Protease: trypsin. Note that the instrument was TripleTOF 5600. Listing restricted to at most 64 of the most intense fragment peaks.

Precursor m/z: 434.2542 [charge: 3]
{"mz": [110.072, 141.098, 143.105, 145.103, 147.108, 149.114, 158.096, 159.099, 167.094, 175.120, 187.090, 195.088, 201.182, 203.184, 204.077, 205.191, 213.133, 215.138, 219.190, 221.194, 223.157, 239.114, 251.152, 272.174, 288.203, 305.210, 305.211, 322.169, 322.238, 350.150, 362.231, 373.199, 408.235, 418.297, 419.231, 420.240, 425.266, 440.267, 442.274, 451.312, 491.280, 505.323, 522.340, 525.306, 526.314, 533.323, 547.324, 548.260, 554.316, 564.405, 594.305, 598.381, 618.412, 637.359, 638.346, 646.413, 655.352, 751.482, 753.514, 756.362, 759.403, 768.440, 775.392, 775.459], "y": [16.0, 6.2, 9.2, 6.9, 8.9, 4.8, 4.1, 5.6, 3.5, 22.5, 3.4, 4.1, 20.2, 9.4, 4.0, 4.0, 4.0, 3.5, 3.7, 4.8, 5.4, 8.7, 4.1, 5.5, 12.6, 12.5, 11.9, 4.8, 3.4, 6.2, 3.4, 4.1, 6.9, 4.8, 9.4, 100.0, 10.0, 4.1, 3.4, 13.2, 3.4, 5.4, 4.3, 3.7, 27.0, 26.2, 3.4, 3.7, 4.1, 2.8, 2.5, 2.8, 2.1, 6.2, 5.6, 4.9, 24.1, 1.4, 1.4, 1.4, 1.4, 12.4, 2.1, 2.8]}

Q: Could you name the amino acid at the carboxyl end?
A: Residue: arginine (R).

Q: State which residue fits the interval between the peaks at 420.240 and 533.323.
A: Peak-to-peak difference 113.083; matches leucine or isoleucine (L/I), residue mass 113.084.

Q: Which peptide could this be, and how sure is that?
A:
1. [+304.2054]-DILETHLR (confidence 99%)

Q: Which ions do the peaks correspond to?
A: y1 (175.12), y2 (288.20), y3 (425.27), y3++ (213.13), y4 (526.31), y5 (655.35), y6 (768.44), b1 (420.24), b2 (533.32), b3 (646.41), b4 (775.46), y3-NH3 (408.24), a2 (505.32), a3 (618.41), HL-CO internal (223.16), TH internal (239.11), HL internal (251.15), imm(H) (110.07)

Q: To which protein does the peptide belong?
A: DNA-dependent protein kinase catalytic subunit (PRKDC, P78527), residues 1413 to 1420.

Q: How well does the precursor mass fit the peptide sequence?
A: The m/z should be 434.2557 in theory, so the error is -3.5 ppm.

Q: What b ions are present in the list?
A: b1, b2, b3 and b4.

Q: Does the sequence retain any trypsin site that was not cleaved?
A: Zero.